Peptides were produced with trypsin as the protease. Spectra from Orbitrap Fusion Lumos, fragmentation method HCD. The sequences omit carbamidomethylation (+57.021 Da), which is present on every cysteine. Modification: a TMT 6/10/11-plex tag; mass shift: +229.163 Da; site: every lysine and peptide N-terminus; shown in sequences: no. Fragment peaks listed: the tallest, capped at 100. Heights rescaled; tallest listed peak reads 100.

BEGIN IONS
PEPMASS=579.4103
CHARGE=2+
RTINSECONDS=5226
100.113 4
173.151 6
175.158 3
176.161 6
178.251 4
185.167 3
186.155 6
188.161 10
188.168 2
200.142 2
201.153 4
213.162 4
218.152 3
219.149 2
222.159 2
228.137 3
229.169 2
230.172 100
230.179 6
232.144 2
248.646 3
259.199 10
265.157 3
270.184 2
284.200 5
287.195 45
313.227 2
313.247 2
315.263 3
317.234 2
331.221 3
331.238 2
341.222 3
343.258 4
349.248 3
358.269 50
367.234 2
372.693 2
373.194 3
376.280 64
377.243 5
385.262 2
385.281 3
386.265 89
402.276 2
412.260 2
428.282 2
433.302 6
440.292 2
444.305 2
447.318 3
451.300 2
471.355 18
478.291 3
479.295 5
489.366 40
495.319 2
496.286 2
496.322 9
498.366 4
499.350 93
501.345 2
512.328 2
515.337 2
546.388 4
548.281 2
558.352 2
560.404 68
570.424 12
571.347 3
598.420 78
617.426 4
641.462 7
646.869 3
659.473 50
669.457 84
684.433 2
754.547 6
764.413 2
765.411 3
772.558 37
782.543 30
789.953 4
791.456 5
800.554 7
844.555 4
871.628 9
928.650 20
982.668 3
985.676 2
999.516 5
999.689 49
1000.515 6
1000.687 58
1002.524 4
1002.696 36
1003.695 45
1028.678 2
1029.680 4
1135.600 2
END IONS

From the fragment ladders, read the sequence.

Precursor at m/z 579.4103 and 2+, hence neutral mass 1156.806 Da.

Starting from water plus a proton (19.018), the y series reads from the C-terminus:
y1 376.280: +357.262 = K(+229.16)
y2 489.366: +113.086 = L/I
y3 560.404: +71.038 = A
y4 659.473: +99.069 = V
y5 772.558: +113.085 = L/I
y6 871.628: +99.070 = V
From the final y ion to the full peptide (MH+): 286.19 = G with the terminal +229.16

The b ions, taken from the N-terminus, build up from a proton (1.007):
b1 287.195: +286.188 = G with the terminal +229.16
b2 386.265: +99.070 = V
b3 499.350: +113.085 = L/I
b4 598.420: +99.070 = V
b5 669.457: +71.037 = A
b6 782.543: +113.086 = L/I
(MH+ - H2O) less the final b ion: 357.26 = K(+229.16)

Matched to GVIVAIK, 1156.795 Da calc. The masses do not tell L from I, so that choice is not read from the ladders.

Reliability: 0.99
Identified fragments: 185.167: int(VI-CO), 213.162: int(VI), 230.172: whole tag, 259.199: a1, 284.200: int(IVA), 287.195: b1, 358.269: a2, 376.280: y1, 386.265: b2, 471.355: a3, 489.366: y2, 499.350: b3, 560.404: y3, 570.424: a4, 598.420: b4, 641.462: y4-H2O, 659.473: y4, 669.457: b5, 754.547: a6, 772.558: y5, 782.543: b6, 871.628: y6